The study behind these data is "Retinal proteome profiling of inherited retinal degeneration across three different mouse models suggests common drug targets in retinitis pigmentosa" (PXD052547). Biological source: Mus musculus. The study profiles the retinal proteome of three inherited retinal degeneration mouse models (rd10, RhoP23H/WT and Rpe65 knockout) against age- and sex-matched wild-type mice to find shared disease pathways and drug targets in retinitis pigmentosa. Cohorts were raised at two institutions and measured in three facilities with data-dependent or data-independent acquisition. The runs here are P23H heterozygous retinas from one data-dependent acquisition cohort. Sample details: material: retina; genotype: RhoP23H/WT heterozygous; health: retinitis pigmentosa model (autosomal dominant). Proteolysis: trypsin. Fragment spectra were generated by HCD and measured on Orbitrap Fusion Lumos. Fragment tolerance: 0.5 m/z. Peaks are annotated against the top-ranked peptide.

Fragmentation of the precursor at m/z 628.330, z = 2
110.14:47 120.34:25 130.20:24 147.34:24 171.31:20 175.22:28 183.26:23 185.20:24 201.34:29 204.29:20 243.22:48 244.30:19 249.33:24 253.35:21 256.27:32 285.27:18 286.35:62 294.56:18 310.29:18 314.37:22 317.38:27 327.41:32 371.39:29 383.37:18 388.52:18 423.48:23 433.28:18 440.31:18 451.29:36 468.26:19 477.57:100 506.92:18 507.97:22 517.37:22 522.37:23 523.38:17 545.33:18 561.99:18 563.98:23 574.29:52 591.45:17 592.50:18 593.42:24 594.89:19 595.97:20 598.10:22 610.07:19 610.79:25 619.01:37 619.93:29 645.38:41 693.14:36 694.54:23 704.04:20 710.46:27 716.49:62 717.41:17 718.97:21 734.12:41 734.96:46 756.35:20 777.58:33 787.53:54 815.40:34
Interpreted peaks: 147.34 y1+; 204.29 y2+; 317.38 y3+; 388.52 y4+; 517.37 y5+; 574.29 y6+; 645.38 y7+; 716.49 y8+; 787.53 y9+; 563.98 y12++; 130.20 y1-NH3+; 451.29 b4-H2O+; 522.37 b5-H2O+; 593.42 b6-H2O+; 619.01 precursor-H2O++; 717.41 y8+ isotope
Sequence: EPLEAAAGEALGK
Confidence: 0.95
Not ruled out: ELPEAAAGEALGK (prob. 0.05)
Protein: Retinol dehydrogenase (Rdh8, D3Z6W3) | Location: 46-58 | Stretches of unproven order: P2-E4